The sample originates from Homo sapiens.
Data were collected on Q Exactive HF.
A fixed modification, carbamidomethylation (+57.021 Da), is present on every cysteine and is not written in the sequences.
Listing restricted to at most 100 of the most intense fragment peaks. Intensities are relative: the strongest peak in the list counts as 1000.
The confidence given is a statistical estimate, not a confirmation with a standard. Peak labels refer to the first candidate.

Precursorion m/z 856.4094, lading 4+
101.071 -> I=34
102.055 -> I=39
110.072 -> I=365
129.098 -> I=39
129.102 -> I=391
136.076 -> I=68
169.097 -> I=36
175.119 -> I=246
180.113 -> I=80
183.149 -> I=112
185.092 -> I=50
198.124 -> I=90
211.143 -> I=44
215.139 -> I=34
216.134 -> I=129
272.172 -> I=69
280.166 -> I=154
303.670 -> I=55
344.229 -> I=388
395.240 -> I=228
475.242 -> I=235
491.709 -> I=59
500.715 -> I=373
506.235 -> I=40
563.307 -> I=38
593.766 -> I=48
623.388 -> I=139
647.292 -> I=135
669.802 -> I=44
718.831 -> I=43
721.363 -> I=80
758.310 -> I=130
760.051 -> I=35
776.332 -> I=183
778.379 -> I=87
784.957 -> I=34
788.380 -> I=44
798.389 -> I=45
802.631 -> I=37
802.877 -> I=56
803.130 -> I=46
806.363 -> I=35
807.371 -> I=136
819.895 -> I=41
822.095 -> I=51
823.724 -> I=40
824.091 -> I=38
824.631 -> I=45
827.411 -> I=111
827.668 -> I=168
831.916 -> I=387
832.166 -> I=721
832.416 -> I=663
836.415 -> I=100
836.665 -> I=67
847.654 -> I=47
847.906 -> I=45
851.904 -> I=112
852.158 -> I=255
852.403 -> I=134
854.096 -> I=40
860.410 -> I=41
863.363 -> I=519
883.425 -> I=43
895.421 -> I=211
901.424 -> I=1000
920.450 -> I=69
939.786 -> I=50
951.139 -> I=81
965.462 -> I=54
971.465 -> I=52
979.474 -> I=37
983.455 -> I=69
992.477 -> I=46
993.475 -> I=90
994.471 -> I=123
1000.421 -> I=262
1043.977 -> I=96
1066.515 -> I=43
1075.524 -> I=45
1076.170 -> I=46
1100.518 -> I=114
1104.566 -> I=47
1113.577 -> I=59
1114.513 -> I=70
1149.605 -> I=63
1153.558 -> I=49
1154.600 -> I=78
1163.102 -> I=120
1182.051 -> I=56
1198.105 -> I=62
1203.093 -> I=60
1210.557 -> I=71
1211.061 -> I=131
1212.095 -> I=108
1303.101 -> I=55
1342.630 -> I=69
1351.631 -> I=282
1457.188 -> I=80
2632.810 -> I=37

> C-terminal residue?
R (arginine).

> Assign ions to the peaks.
y1 = 175.12; y3 = 475.24; y5 = 647.29; y6 = 776.33; y7 = 863.36; y8 = 1000.42; y8++ = 500.72; y10++ = 593.77; y19++ = 1043.98; y20++ = 1100.52; y21++ = 1182.05; y21+++ = 788.38; y22++ = 1210.56; y22+++ = 807.37; y24++ = 1303.10; y25++ = 1351.63; y25+++ = 901.42; y27+++ = 971.47; y29++++ = 802.63; b2 = 216.13; b3 = 344.23; b6 = 721.36; b20++ = 1075.52; b23++ = 1212.10; b24+++ = 854.10; b28+++ = 983.46; y6-H2O = 758.31; y8-H2O++ = 491.71; y25-H2O++ = 1342.63; b2-H2O = 198.12; b6-H3PO4 = 623.39; b11-H3PO4++ = 563.31; b20-H2O++ = 1066.52; b22-H3PO4++ = 1113.58; b22-H2O++ = 1153.56; b23-H3PO4++ = 1163.10; b23-H2O++ = 1203.09; precursor-H3PO4++++ = 831.92; precursor-H2O++++ = 851.90; precursor-NH3++++ = 852.16; int(PI-CO) = 183.15; int(PS) = 185.09; int(PI) = 211.14; int(KS[+79.9663]PI) = 506.24; Q immonium = 101.07; E immonium = 102.06; H immonium = 110.07; Y immonium = 136.08; y29++++ iso1 = 802.88; y29++++ iso2 = 803.13; precursor-H3PO4++++ iso1 = 832.17; precursor-H3PO4++++ iso2 = 832.42; precursor-NH3++++ iso1 = 852.40; y22++ iso1 = 1211.06

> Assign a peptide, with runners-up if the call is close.
KSKS[+79.9663]PIPGQGYLGTERPSSVSSVHSEGDYHR
Match confidence: good